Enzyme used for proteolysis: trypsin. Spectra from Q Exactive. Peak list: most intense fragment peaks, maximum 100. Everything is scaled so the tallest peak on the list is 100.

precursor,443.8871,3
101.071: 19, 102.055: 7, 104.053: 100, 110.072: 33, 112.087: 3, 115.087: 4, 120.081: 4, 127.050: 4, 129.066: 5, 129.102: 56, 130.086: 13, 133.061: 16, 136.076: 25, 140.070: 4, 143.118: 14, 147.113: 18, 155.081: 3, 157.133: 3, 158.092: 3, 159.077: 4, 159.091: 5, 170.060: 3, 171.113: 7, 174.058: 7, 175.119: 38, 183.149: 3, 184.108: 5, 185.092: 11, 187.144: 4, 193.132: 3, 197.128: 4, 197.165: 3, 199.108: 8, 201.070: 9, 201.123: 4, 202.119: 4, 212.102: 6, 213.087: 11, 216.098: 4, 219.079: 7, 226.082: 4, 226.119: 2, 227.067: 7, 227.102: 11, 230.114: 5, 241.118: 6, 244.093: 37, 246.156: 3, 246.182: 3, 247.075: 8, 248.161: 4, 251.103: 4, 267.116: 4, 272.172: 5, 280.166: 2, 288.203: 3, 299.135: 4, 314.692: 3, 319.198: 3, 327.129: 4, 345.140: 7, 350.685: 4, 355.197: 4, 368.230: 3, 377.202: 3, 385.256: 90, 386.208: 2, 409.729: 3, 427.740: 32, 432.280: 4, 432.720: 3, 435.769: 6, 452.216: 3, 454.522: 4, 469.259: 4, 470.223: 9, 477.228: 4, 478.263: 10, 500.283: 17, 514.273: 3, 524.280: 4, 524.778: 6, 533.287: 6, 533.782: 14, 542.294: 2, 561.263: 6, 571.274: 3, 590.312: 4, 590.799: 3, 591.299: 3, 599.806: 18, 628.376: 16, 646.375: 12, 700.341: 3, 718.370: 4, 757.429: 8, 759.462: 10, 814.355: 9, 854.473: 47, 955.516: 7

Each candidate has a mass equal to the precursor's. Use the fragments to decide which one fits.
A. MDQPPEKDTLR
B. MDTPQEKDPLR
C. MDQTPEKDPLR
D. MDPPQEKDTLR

C

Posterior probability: 0.99
Marked peaks: 175.119 -> y1, 288.203 -> y2, 385.256 -> y3, 193.132 -> y3 2+, 500.283 -> y4, 628.376 -> y5, 314.692 -> y5 2+, 854.473 -> y7, 427.740 -> y7 2+, 955.516 -> y8, 478.263 -> y8 2+, 542.294 -> y9 2+, 599.806 -> y10 2+, 247.075 -> b2, 158.092 -> y1-NH3, 368.230 -> y3-NH3, 469.259 -> y8-H2O 2+, 533.287 -> y9-H2O 2+, 533.782 -> y9-NH3 2+, 590.799 -> y10-H2O 2+, 591.299 -> y10-NH3 2+, 219.079 -> a2, 171.113 -> internal-TP-CO, 185.092 -> internal-DP-CO, 199.108 -> internal-TP, 202.119 -> internal-QT-CO, 212.102 -> internal-QT-H2O, 213.087 -> internal-DP, 216.098 -> internal-DQ-CO, 227.102 -> internal-PE, 230.114 -> internal-QT, 244.093 -> internal-DQ, 327.129 -> internal-DQT-H2O, 345.140 -> internal-DQT, 355.197 -> internal-PEK, 470.223 -> internal-PEKD, 101.071 -> imm. Q, 102.055 -> imm. E, 104.053 -> imm. M, 112.087 -> imm. R-NH3